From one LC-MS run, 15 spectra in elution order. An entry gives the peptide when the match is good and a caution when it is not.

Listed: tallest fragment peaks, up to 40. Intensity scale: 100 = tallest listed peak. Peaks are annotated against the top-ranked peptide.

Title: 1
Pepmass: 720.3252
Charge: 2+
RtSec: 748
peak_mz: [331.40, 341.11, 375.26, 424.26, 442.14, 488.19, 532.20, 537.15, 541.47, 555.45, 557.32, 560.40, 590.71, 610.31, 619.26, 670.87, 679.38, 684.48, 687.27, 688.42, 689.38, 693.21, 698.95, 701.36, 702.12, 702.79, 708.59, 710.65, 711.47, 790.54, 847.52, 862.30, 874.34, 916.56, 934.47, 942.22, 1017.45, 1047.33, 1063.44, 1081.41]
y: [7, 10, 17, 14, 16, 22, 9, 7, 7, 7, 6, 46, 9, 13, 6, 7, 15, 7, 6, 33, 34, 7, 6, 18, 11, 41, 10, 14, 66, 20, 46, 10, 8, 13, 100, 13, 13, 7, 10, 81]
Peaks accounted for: b4-H2O (341.11); y3 (375.26); y8²⁺ (424.26); b5-H2O (488.19); y10²⁺ (541.47); y5 (560.40); y11²⁺ (590.71); y12²⁺ (619.26); y6 (689.38); prec-H2O²⁺ (711.47); y7 (790.54); y8 (847.52); b9-H2O (862.30); y9-H2O (916.56); y9 (934.47); b11-H2O (1047.33); y10-H2O (1063.44); y10 (1081.41)
Putative peptide: SN(deam)GVM(ox)SGTEGQSLR, probability 95%

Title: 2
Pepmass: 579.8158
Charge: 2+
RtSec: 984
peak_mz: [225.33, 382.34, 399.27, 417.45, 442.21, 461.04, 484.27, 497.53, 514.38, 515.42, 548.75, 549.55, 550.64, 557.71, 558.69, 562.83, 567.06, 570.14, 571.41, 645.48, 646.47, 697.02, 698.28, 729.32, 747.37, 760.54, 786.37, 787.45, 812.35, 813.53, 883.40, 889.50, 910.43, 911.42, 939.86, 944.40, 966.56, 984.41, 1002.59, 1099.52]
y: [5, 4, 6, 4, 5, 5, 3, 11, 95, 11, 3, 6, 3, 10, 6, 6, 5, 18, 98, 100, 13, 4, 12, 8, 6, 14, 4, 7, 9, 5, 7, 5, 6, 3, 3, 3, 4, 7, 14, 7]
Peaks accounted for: b3-NH3 (382.34); b3 (399.27); b4 (514.38); b4 isotope (515.42); y6 (645.48); y6 isotope (646.47); b6 (698.28); y7 (760.54); b7 (812.35); b7 isotope (813.53); b8 (883.40); y8 (889.50); b9-H2O (966.56); y9 (1002.59)
Putative peptide: RIEDALNATR, probability 99%
Protein match: Chaperonin GroEL (groL, A0A1F2PEH1)

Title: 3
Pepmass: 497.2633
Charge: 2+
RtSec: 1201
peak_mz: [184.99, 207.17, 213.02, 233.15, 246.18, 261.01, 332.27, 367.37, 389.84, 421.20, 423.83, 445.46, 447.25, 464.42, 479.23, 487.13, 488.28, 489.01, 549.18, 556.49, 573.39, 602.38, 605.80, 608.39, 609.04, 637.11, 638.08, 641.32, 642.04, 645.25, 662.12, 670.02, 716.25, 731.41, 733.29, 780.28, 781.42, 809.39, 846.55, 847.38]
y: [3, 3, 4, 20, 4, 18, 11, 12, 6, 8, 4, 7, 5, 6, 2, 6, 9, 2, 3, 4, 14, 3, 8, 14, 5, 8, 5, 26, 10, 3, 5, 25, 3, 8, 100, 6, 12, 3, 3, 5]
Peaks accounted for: a2 (233.15); b2 (261.01); y3 (332.27); y6²⁺ (367.37); b3 (421.20); y7²⁺ (423.83); prec-H2O²⁺ (488.28); b4 (549.18); y5 (573.39); b5-NH3 (645.25); y6-NH3 (716.25); y6 (733.29); y7 (846.55); b7 (847.38)
Putative peptide: FLC(cam)QLGQK, probability 99%

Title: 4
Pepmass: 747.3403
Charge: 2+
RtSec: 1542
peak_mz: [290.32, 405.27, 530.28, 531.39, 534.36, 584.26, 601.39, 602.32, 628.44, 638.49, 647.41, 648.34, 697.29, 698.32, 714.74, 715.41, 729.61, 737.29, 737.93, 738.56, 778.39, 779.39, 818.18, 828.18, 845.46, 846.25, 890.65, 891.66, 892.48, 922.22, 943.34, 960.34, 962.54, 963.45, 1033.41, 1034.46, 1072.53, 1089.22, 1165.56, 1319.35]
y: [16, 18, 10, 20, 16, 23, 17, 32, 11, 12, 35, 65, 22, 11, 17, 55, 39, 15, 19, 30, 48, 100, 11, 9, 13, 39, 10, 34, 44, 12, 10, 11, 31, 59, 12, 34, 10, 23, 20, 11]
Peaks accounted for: y2 (290.32); y3 (405.27); b5 (531.39); y4 (534.36); b6-H2O (584.26); b6 (602.32); y11-H2O²⁺ (638.49); y11²⁺ (647.41); y5 (648.34); b7 (715.41); prec-H2O²⁺ (738.56); y6 (779.39); y7 (892.48); y8 (963.45); y9 (1034.46); b10-NH3 (1072.53); y10 (1165.56)
Putative peptide: LSQMAAIMNEN(deam)DR, probability 98%
Protein match: Aldehyde ferredoxin oxidoreductase family protein (FXB42_01365, A0A5D0WVH4)

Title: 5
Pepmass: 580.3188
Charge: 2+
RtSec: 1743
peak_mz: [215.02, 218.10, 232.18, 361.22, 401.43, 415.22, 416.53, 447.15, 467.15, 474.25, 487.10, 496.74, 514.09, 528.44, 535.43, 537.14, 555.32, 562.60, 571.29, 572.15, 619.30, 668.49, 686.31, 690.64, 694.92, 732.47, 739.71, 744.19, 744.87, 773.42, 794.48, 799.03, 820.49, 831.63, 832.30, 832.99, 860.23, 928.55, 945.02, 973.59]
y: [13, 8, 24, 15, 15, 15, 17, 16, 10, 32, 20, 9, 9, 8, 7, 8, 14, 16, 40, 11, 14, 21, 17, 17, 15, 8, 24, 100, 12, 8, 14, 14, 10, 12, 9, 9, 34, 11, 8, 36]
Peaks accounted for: y2-NH3 (215.02); y2 (232.18); y3 (361.22); y4 (474.25); y10²⁺ (537.14); b6-H2O (555.32); prec-H2O²⁺ (571.29); b7-H2O (668.49); b7 (686.31); y7 (773.42); y8 (860.23); b9 (928.55); y9 (973.59)
Putative peptide: SVISDAIIEGR, probability 99%
Protein match: Small ribosomal subunit protein uS2 (rpsB, A0A1F2PE05)

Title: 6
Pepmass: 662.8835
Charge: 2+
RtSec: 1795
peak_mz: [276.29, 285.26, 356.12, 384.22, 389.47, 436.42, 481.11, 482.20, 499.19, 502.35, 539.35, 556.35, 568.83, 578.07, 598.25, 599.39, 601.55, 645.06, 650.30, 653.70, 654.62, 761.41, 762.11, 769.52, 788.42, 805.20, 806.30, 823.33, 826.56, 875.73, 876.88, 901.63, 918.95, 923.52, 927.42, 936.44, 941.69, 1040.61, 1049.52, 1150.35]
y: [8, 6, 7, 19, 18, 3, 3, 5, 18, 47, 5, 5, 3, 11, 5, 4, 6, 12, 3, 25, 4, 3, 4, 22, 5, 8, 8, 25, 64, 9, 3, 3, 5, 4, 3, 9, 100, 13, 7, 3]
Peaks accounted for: y2 (276.29); b3 (285.26); a4 (356.12); b4 (384.22); y3 (389.47); b5-H2O (481.11); b5-NH3 (482.20); b5 (499.19); y4 (502.35); b6-NH3 (539.35); b6 (556.35); y11²⁺ (578.07); y5 (601.55); y7 (769.52); b9 (823.33); y8 (826.56); y9-H2O (923.52); b10 (936.44); y9 (941.69); y10 (1040.61); b11 (1049.52)
Putative peptide: GLNVDGPAVIITR, probability 99%

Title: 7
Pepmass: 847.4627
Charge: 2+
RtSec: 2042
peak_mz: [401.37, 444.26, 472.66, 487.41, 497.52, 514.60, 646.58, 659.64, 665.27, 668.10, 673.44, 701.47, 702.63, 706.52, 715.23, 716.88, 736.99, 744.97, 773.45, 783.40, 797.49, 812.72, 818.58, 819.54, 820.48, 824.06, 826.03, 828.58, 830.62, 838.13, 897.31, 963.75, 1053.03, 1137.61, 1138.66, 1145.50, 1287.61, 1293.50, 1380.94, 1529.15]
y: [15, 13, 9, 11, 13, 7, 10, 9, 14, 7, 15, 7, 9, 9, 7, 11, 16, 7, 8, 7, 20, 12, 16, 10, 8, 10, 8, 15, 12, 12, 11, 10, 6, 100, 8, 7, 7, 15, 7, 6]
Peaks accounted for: y3 (401.37); y4 (514.60); b7 (783.40); y7 (797.49); b8 (897.31); y10 (1137.61); y10 isotope (1138.66); b12 (1293.50); y12 (1380.94)
Putative peptide: TVLDQPENPDAILLR, probability 85%

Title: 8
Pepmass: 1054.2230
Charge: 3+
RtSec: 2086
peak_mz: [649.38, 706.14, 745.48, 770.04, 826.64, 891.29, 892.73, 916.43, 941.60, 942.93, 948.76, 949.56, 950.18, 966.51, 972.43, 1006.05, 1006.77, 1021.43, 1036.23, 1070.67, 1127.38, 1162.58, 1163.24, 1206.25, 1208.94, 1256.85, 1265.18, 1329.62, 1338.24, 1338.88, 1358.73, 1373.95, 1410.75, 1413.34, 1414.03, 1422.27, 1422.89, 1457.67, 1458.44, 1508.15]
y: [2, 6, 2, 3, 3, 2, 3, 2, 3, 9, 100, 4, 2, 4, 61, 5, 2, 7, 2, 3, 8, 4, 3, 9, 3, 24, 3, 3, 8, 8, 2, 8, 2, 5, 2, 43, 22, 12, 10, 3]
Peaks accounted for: b6 (649.38); y12²⁺ (706.14); y6 (745.48); y14²⁺ (826.64); y15²⁺ (891.29); y23³⁺ (892.73); y16²⁺ (941.60); y25-H2O³⁺ or y25-NH3³⁺ (942.93); y25³⁺ (948.76); y26³⁺ (972.43); y17²⁺ (1006.05); y18²⁺ (1070.67); y19²⁺ (1127.38); y20²⁺ (1162.58); y21²⁺ (1206.25); b22²⁺ (1208.94); y22²⁺ (1256.85); b23²⁺ (1265.18); y23²⁺ (1338.24); y24²⁺ (1373.95); y12 (1410.75); y25-H2O²⁺ (1413.34); y25²⁺ (1422.27); y26²⁺ (1457.67)
Putative peptide: VFAPAYTSALEETEIKPVTRPDLENIEK, probability 99%
Protein match: Trigger factor (tig, A0A5D0WVK8)

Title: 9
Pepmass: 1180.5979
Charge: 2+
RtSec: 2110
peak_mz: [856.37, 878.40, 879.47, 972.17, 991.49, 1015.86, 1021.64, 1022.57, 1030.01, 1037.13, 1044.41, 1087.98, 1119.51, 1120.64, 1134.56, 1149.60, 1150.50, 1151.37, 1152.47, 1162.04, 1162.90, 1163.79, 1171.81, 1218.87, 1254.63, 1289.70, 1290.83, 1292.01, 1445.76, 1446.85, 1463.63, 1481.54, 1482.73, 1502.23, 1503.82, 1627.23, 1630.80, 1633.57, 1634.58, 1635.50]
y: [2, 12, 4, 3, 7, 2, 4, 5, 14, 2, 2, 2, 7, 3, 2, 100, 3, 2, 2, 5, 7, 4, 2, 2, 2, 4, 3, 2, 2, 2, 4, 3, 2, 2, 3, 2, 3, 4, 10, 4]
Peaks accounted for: y8 (878.40); y8 isotope (879.47); y9 (991.49); y20²⁺ (1030.01); y10 (1119.51); y10 isotope (1120.64); y12 (1289.70); y12 isotope (1290.83); y14 (1445.76); y14 isotope (1446.85); b14 (1482.73)
Putative peptide: WDALQDAN(deam)GVAVKLPYAEATAR, probability 40%; WDALQ(deam)DANGVAVKLPYAEATAR, probability 15%

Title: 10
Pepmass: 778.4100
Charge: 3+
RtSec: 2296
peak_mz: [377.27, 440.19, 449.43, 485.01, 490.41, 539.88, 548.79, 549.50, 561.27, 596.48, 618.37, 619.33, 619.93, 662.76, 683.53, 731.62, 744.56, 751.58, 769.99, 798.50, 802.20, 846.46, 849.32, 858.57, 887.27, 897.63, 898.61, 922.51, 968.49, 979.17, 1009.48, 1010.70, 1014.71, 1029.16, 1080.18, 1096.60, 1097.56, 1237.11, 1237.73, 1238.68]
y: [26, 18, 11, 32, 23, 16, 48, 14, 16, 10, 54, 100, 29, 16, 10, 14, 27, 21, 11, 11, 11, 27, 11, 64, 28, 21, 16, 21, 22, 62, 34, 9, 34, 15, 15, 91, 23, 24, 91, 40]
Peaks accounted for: y3 (377.27); b8²⁺ (449.43); b9²⁺ (485.01); y4 (490.41); b10-H2O²⁺ (539.88); b10²⁺ (548.79); y5 (561.27); b5 (596.48); y6 (618.37); y11²⁺ (619.33); b12²⁺ (662.76); y12²⁺ (683.53); y7 (731.62); b13²⁺ (744.56); b7 (798.50); b14²⁺ (802.20); y8 (846.46); b15²⁺ (858.57); b16²⁺ (887.27); b8 (897.63); b8 isotope (898.61); b17²⁺ (922.51); b9 (968.49); b18²⁺ (979.17); y9 (1009.48); b19²⁺ (1014.71); b20²⁺ (1080.18); b10 (1096.60); b10 isotope (1097.56); y11 (1237.73); y11 isotope (1238.68)
Putative peptide: TRPQITTVAQPMYDIGAIAMR, probability 99%

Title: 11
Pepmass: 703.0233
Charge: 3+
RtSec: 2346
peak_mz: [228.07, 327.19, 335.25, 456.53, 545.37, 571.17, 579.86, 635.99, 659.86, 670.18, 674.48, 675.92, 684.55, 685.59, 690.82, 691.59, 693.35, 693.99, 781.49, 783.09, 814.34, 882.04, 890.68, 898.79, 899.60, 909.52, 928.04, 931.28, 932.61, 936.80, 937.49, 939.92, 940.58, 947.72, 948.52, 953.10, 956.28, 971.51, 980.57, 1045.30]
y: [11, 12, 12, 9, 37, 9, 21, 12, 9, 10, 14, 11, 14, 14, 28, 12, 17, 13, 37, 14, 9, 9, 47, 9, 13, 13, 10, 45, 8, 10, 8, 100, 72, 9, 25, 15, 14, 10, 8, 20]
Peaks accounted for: b2 (228.07); b3 (327.19); y3 (335.25); y5 (545.37); b11²⁺ (579.86); b12²⁺ (659.86); y6 (674.48); b14²⁺ (781.49); y13²⁺ (783.09); y16²⁺ (890.68); b17-H2O²⁺ (928.04); y17²⁺ (939.92); y8 (948.52); b18-H2O²⁺ (971.51); b18²⁺ (980.57)
Putative peptide: NIVGSAQIDFLC(cam)NEPLTSK selected as M+1, probability 99%

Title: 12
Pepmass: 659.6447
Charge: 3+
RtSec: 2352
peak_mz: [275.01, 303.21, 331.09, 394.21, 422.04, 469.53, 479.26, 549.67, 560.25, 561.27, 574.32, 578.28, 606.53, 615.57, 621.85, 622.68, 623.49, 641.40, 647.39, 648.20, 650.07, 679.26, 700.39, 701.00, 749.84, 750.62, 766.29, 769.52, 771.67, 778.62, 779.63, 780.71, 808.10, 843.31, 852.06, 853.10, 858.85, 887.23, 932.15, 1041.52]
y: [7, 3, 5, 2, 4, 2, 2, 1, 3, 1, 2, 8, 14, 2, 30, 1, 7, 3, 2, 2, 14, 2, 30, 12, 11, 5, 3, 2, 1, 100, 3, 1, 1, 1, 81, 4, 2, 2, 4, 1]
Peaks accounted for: b3 (275.01); y2 (303.21); a4 (394.21); b4 (422.04); b5 (479.26); b6-H2O (560.25); b6-H2O isotope (561.27); b6 (578.28); y10²⁺ (606.53); y16³⁺ (621.85); y11²⁺ (650.07); b7 (679.26); y12²⁺ (700.39); y13²⁺ (749.84); b8 (766.29); y14²⁺ (778.62); y15²⁺ (852.06); y16²⁺ (932.15)
Putative peptide: GGC(cam)FGVTSGLFEEFGEKR, probability 99%

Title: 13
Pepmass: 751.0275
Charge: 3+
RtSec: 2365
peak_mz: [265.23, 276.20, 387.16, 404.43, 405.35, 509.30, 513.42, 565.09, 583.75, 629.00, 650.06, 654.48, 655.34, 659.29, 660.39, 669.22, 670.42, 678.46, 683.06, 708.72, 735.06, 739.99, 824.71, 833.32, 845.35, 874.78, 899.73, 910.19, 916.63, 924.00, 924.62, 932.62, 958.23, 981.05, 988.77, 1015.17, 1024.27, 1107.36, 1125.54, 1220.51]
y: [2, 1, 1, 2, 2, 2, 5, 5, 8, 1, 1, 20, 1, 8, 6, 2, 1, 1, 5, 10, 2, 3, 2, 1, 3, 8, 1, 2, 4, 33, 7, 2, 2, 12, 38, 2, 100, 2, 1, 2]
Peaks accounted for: b17³⁺ (583.75); b20³⁺ (683.06); b17²⁺ (874.78); b18²⁺ (924.00); b19²⁺ (988.77); b20-H2O²⁺ (1015.17); b20²⁺ (1024.27)
Putative peptide: M(ox)PAHITANTGMDVLAHAVEAW, probability 65%; MPAHITANTGM(ox)DVLAHAVEAW, probability 25%
Protein match: Iron-containing alcohol dehydrogenase (FXB42_01820, A0A5D0WWM4)

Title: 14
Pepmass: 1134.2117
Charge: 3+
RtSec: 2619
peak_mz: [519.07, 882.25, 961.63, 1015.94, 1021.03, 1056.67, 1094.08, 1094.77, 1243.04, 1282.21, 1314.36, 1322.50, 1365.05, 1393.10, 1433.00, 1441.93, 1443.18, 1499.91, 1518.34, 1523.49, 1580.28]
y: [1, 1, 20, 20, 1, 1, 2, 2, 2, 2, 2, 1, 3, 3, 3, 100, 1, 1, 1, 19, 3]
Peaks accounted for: y27³⁺ (961.63); y28³⁺ (1015.94); y25²⁺ (1365.05); y26²⁺ (1393.10); y27²⁺ (1441.93); y28²⁺ (1523.49)
Putative peptide: ELIYPGPFGDVTAGGDKDYPVDYSHLNIQGY, probability 90%

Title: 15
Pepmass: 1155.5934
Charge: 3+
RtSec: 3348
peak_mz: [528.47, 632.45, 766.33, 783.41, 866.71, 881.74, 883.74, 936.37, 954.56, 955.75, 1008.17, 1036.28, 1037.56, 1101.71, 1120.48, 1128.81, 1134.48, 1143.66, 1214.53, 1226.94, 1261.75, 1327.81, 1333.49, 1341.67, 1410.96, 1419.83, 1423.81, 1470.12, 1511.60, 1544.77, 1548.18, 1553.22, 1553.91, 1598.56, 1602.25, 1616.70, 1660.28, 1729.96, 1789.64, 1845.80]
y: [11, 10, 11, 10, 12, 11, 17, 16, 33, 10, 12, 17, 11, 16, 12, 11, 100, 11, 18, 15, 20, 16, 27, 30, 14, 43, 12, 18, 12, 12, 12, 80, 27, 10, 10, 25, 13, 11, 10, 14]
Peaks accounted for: b6 (528.47); b9-NH3 or y7-H2O (766.33); b9 (783.41); y8 (883.74); y9 or b11 (954.56); y19²⁺ or y31³⁺ (1036.28); y10 (1101.71); y21²⁺ (1120.48); y11 (1214.53); y12 (1327.81); y26²⁺ or b28²⁺ (1341.67); y28-H2O²⁺ (1410.96); y28²⁺ (1419.83); b32²⁺ (1548.18); y31²⁺ (1553.22); b33²⁺ (1616.70); b34²⁺ (1660.28); y16 (1729.96)
Putative peptide: SSGKPAVGVGNGNTPALIDESADILM(ox)AVNSVIHSK, probability 90%
Protein match: Aldehyde-alcohol dehydrogenase (adhE, A0A136WFY6)

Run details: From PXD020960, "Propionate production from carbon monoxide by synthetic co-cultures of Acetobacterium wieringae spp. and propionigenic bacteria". Species listed for the study: Acetobacterium wieringae and Anaerotignum neopropionicum DSM 3847. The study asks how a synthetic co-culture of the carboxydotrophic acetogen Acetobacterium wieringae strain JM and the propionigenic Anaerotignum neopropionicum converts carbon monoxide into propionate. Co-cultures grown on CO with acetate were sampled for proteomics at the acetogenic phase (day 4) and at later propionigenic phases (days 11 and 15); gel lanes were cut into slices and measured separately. Recorded for this sample: strain: Acetobacterium wieringae strain JM + Anaerotignum neopropionicum DSM 3847; material: cell pellet; treatment: carbon monoxide with 20 mM acetate; medium: basal medium with 1 mM formate, 0.1 g/L yeast extract, 20 mM acetate, CO/N2/CO2 (50:30:20) headspace; time: day 4; extract: SDS lysate, in-gel trypsin digest; fraction: gel slice 2. Cleaved with trypsin. These are CID spectra acquired on LTQ Orbitrap. Fragment masses are of low resolution, good to about 0.5 m/z.